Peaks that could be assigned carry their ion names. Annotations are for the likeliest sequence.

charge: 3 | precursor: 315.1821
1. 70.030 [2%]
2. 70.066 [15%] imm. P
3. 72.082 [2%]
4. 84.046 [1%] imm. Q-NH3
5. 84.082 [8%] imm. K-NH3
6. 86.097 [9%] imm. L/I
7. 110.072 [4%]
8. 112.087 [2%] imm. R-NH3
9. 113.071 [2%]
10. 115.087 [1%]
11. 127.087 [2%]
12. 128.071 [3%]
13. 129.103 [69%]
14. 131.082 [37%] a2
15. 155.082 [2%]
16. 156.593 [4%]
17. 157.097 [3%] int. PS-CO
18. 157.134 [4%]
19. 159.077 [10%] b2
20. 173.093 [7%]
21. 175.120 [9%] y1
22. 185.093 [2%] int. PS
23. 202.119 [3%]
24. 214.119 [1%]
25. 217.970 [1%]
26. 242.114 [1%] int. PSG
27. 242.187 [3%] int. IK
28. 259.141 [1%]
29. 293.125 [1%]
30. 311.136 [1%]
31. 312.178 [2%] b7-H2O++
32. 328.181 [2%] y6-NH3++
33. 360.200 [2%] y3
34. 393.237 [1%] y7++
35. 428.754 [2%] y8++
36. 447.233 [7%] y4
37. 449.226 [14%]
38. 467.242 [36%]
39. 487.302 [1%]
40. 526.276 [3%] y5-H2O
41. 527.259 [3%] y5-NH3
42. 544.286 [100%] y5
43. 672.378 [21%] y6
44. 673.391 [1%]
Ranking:
#1 SAIKPSGQR [99%]
Mass error: -0.2 ppm | Share of listed intensity explained: 60% | Bonds covered: 7 of 8 | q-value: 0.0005 | Protein match: SH3 domain-binding protein 4 (SH3BP4, Q9P0V3) | Residues: 615-623 | Species: Homo sapiens

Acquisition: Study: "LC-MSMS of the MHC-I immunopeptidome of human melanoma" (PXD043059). The sample material stems from Homo sapiens. Experimental condition: extract: MHC class I immunoprecipitated peptides. The peptides were analyzed without enzymatic digestion. The instrument used was orbitrap.